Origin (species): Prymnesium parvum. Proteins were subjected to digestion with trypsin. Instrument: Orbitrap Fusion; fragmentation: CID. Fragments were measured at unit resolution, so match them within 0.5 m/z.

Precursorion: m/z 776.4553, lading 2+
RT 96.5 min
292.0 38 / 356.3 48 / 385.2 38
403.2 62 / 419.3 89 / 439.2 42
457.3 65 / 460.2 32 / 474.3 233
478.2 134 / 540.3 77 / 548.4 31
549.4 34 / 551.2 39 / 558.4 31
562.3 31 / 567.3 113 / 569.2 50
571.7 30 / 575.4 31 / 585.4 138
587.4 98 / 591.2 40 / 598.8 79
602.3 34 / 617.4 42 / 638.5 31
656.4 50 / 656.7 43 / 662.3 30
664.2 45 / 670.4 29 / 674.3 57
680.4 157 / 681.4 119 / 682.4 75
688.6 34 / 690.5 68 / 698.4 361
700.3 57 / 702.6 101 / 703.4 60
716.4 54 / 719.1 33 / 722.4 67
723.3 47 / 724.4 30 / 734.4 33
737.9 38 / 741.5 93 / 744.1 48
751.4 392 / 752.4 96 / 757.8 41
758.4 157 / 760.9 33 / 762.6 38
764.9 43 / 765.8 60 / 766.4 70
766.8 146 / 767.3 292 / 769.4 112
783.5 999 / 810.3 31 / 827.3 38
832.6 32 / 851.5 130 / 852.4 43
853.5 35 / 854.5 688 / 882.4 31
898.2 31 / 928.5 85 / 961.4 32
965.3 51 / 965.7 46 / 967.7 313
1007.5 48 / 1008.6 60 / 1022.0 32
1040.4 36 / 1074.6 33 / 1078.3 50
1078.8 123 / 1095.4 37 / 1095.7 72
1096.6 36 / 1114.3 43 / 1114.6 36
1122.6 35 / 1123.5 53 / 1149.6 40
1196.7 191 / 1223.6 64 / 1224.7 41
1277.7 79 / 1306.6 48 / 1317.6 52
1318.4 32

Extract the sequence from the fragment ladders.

The uncharged mass of the precursor at m/z 776.4553 (2+) is 1550.896 Da.

With water plus a proton (19.018) as the starting point, the y ladder from the C-terminus reads:
y(n) 403.2: +384.2 = a gap, left open
y(n) 474.3: +71.1 = A
y(n) 587.4: +113.1 = L/I
y(n) 783.5: +196.1 = a gap that could be P + V
y(n) 854.5: +71.0 = A
y(n) 967.7: +113.2 = L/I
y(n) 1095.7: +128.0 = K/Q
y(n) 1196.7: +101.0 = T
Gap between the last y ion and the whole peptide (MH+): 355.2 = a gap, left open

b ladder from the N-terminus, baseline proton = 1.007:
b(n) 356.3: +355.3 = a gap, left open
b(n) 585.4: +229.1 = a gap that could be D + N, or K/Q + T
b(n) 698.4: +113.0 = L/I
b(n) 769.4: +71.0 = A
b(n) 965.7: +196.3 = a gap that could be P + V
b(n) 1277.7: +312.0 = perhaps R + R
The gap from the last b ion to the whole peptide (MH+, less water) is 256.2, which corresponds to perhaps K/Q + K/Q

The complement of y 403.2 lies 128.0 from b 1277.7: K/Q

These steps get as far as <355.3>T(K/Q)LA<196.3>LA(K/Q)<256.2>, leaving the gaps open. Leu and Ile weigh the same, so both are written L.

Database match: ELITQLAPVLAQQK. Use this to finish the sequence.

ELI weighs 355.211, for the gap of 355.3.
PV weighs 196.121, for the gap of 196.3.
QK weighs 256.154, for the gap of 256.2.
Its calculated mass is 1550.903 Da, and the precursor gives 1550.896.

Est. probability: 0.99
Ions assigned: y7 783.5; y8 854.5; b7-H2O 751.4; b6 698.4; y9 967.7; parent-H2O²⁺ 767.3; y4 474.3; y11 1196.7; b6-H2O 680.4; b5 585.4; b5-H2O 567.3; b7 769.4; y5 587.4; a7 741.5; b12 1277.7; y10 1095.7; y3 403.2; b3 356.3; b9 965.7; y10 isotope 1096.6; a6 670.4